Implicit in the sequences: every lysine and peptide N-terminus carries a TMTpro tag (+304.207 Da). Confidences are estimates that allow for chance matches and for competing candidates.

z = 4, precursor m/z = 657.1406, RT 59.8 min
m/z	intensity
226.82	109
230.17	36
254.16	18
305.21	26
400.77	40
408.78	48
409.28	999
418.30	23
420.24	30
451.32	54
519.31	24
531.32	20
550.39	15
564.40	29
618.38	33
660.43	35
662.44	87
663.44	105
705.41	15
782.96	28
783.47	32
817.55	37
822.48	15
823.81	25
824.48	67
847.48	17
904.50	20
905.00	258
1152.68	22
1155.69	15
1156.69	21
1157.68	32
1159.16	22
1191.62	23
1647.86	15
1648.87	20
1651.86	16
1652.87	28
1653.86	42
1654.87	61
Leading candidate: DVVSAQKLDEDPRLK
Estimated confidence: 0.99
PTMs: only the fixed ones | Monoisotopic mass: 2624.5319 Da | Precursor mass error: +0.5 ppm | Share of listed intensity explained: 66% | Protein's organism: Bdellovibrio bacteriovorus | Observed mass: 2624.533 Da
Explained peaks:
internal PR: 254.16
cleaved tag: 305.21
y4-NH3²⁺: 400.77
y4²⁺: 409.28
b1: 420.24
y1: 451.32
b2: 519.31
y6²⁺: 531.32
y2: 564.40
b3: 618.38
b4: 705.41
b9²⁺: 782.96
b9²⁺ 13C: 783.47
y4: 817.55
b10²⁺: 847.48
b6: 904.50
b11²⁺: 905.00

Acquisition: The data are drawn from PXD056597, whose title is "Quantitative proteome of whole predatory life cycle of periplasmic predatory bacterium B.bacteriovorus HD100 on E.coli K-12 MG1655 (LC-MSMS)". The sample was prepared from Bdellovibrio bacteriovorus HD100. The protease used was trypsin. Data were collected on Orbitrap Fusion Lumos.